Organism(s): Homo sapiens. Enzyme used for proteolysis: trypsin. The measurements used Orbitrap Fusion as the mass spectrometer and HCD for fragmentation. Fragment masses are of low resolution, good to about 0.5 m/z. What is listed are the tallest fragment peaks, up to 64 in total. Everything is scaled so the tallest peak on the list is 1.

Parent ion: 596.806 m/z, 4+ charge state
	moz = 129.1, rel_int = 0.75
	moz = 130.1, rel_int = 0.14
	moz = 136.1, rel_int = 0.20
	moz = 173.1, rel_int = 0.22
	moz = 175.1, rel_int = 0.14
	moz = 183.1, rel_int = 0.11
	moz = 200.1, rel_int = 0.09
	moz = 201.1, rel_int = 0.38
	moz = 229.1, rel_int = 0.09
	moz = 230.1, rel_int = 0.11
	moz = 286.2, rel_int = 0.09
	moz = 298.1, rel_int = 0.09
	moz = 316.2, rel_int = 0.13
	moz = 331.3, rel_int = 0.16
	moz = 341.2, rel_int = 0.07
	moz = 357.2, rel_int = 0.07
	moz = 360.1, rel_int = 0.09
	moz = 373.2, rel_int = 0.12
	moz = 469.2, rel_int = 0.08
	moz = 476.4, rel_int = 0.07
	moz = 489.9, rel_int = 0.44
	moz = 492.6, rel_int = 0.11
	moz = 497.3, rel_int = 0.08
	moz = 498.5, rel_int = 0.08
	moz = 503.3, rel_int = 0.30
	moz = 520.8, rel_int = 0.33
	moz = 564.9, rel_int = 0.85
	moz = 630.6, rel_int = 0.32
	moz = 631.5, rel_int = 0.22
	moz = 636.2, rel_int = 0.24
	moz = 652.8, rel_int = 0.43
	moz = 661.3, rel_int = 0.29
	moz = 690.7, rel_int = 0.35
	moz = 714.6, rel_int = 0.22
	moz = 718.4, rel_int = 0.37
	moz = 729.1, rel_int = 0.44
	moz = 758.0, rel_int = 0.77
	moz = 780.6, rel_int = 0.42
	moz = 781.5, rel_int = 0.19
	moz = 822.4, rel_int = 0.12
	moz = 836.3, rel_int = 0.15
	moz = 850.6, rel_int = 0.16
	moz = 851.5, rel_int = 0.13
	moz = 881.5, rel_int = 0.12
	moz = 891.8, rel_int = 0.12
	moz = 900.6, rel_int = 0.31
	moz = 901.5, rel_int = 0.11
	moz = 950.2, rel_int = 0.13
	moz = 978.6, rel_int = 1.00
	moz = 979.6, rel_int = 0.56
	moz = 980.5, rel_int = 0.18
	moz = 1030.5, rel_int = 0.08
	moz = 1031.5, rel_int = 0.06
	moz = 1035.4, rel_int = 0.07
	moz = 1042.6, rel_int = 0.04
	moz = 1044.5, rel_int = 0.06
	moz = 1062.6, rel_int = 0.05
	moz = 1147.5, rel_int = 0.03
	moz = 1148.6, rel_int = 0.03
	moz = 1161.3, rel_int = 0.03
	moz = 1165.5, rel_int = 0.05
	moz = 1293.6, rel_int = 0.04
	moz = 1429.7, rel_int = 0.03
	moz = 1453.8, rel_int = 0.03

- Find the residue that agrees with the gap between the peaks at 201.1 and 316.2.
  For a gap of 115.1, the match is aspartate (D), with residue mass 115.0.

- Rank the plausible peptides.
  LSDIGVEDKSSFKPYSKPGSDK - confident

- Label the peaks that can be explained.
  175.1: y3^2
503.3: y5
718.4: y7
360.1: y7^2
881.5: y8
489.9: y9^2
836.3: y15^2
900.6: y16^2
950.2: y17^2
652.8: y18^3
1035.4: y19^2
690.7: y19^3
729.1: y20^3
758.0: y21^3
201.1: b2
316.2: b3
1044.5: b10
129.1: y1-H2O
331.3: y3-H2O
891.8: y16-H2O^2
183.1: b2-H2O
298.1: b3-H2O
173.1: a2
714.6: y13^2 or b7
978.6: y9 or y18^2
136.1: Y immonium

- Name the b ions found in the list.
  b2, b3 and b10.